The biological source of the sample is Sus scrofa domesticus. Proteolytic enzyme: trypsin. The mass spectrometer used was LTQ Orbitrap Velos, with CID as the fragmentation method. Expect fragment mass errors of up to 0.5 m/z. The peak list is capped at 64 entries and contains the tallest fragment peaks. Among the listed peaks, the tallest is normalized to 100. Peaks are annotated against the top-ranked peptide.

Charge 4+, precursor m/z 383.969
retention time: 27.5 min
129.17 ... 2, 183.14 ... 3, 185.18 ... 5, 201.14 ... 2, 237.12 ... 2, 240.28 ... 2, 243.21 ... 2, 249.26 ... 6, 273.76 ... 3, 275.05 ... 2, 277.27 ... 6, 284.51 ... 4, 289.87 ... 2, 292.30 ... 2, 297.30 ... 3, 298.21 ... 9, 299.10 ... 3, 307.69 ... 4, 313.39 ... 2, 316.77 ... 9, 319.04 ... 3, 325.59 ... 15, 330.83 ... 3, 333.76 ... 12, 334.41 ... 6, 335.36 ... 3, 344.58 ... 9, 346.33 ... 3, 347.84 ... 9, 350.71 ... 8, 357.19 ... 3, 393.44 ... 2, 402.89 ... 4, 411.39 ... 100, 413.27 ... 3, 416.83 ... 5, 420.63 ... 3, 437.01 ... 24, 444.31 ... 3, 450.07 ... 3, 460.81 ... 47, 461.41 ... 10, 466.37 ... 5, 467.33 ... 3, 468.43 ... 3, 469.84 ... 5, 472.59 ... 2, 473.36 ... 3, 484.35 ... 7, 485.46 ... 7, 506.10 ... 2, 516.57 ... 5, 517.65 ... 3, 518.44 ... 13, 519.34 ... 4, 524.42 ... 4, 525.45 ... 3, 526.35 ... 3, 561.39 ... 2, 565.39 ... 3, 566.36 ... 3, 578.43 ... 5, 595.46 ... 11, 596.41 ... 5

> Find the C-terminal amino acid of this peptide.
Arginine, written R.

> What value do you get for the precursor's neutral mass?
Applying (m/z − 1.00728) × 4 yields 1531.847 Da.

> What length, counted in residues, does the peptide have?
13 residues in total.

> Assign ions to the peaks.
466.37 y3, 565.39 y4, 411.39 y7(2+), 460.81 y8(2+), 595.46 b5-H2O, 347.84 b6-H2O(2+), 596.41 b5-H2O+i

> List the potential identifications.
EKLNQVANAVYKR
Estimated confidence: 99%